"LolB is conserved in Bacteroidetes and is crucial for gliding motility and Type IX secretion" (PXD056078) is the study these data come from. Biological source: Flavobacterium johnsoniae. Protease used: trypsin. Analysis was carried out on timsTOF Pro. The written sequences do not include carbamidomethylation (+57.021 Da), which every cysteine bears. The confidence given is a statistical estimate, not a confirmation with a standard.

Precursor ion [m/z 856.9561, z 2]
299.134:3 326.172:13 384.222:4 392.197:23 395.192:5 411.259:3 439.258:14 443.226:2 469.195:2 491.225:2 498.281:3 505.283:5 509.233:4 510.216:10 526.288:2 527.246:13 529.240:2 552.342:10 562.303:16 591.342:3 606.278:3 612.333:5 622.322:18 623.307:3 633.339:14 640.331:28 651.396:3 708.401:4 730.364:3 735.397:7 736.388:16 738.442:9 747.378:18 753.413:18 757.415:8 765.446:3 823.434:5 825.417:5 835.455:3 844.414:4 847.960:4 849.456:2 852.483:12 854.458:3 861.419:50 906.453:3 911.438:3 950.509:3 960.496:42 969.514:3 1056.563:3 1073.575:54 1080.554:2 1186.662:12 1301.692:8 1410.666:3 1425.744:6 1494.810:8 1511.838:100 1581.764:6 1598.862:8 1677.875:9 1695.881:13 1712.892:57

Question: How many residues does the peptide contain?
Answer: Peptide length = 16 residues.

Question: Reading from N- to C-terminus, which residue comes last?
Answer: Lysine (K).

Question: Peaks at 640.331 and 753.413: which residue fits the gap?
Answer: Gap: 113.082 | Match: leucine or isoleucine (L/I) | Residue mass: 113.084

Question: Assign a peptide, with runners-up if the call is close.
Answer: NSPIDILVNNAGINMK
Posterior probability: 99%

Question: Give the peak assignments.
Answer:
y3	392.20
y4	505.28
y5	562.30
y6	633.34
y7	747.38
y8	861.42
y9	960.50
y10	1073.58
y11	1186.66
y12	1301.69
y14	1511.84
y15	1598.86
b3	299.13
b5	527.25
b6	640.33
b7	753.41
b8	852.48
b10	1080.55
y7-NH3	730.36
y10-NH3	1056.56
y14-NH3	1494.81
b4-NH3	395.19
b5-H2O	509.23
b5-NH3	510.22
b6-H2O	622.32
b6-NH3	623.31
b7-H2O	735.40
b7-NH3	736.39
b8-NH3	835.46
a6	612.33
precursor-H2O²⁺	847.96
precursor	1712.89
internal PID	326.17
internal PIDI	439.26
internal PIDIL	552.34